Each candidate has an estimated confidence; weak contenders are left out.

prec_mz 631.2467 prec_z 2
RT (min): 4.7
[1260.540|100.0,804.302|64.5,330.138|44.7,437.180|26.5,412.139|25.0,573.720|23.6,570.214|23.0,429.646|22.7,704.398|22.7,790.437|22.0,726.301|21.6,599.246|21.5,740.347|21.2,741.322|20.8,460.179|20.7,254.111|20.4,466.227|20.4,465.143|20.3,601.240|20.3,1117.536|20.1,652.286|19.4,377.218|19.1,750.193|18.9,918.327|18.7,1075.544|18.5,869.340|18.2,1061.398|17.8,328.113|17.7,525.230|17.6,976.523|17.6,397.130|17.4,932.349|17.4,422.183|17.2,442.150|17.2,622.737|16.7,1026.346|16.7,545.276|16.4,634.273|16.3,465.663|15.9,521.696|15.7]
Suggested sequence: SNQESDC[Carbamidomethyl]M[Oxidation]FK (0.60)
Labelled peaks: y4 (601.24); y7 (932.35); b3 (330.14); y3-CH4SO (377.22); y8-H2O^2 (521.70); b4-NH3 (442.15); prec-CH4SO^2 (599.25); prec-NH3^2 (622.74)

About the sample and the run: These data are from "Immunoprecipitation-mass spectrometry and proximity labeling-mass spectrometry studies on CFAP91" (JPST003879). Species: Mus musculus. Experimental condition: method: nanoLC-MS/MS, timsTOF Pro. Digestion protease: trypsin.